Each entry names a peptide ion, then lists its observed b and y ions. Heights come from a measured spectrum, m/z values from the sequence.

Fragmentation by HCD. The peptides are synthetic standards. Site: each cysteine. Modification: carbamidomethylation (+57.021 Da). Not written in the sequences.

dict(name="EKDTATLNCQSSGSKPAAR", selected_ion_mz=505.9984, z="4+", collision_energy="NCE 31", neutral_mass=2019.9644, MZ=np.array([631.799, 414.246, 574.777, 430.733, 860.458, 494.762, 646.304, 773.426, 686.394, 387.217, 688.341, 175.119, 383.521, 545.257, 988.517, 207.627, 759.388, 343.701, 542.341, 631.315, 258.145, 373.172, 474.219, 624.780, 873.431, 246.156, 317.193, 421.535, 738.865, 437.219]), rel=np.array([100, 88, 84, 79, 42, 30, 27, 25, 22, 20, 14, 12, 11, 11, 10, 8, 8, 7, 7, 7, 5, 5, 5, 5, 5, 4, 4, 3, 3, 2]), annotation=["y12 2+", "y4", "y11 2+", "y9 2+", "y9", "y10 2+", "b6", "y8", "y7", "y8 2+", "y13 2+", "y1", "y11 3+", "b5", "y10", "y4 2+", "b7", "y7 2+", "y5", "y18 3+", "b2", "b3", "b4", "b11 2+", "b8", "y2", "y3", "y12 3+", "y14 2+", "b8 2+"])

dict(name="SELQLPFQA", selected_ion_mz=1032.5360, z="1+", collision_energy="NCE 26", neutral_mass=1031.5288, MZ=np.array([462.235, 458.225, 575.319, 571.309, 218.114, 330.166, 217.082, 365.182, 943.488, 668.361, 815.430, 703.377, 816.461]), rel=np.array([100, 23, 22, 20, 17, 10, 5, 5, 4, 3, 3, 2, 1]), annotation=["y4", "b4", "y5", "b5", "y2", "b3", "b2", "y3", "b8", "b6", "b7", "y6", "y7"])

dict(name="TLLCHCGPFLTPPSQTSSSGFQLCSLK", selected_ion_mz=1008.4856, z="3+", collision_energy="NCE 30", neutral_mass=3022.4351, MZ=np.array([862.420, 1300.618, 1086.486, 1199.570, 785.343, 507.260, 813.893, 1126.556, 1213.588, 1314.636, 215.139, 842.365, 147.113, 620.344, 625.313, 952.492, 1039.524, 1626.779, 347.229, 260.197, 543.747, 748.402, 912.943, 1723.832, 600.289]), rel=np.array([100, 15, 13, 12, 9, 7, 7, 7, 7, 7, 6, 6, 5, 5, 5, 5, 4, 4, 3, 2, 2, 2, 2, 2, 1]), annotation=["y16 2+", "b11", "b9", "b10", "b6", "y4", "y15 2+", "y10", "y11", "y12", "b2", "b7", "y1", "y5", "b5", "y8", "y9", "y15", "y3", "y2", "b9 2+", "y6", "y17 2+", "y16", "b10 2+"])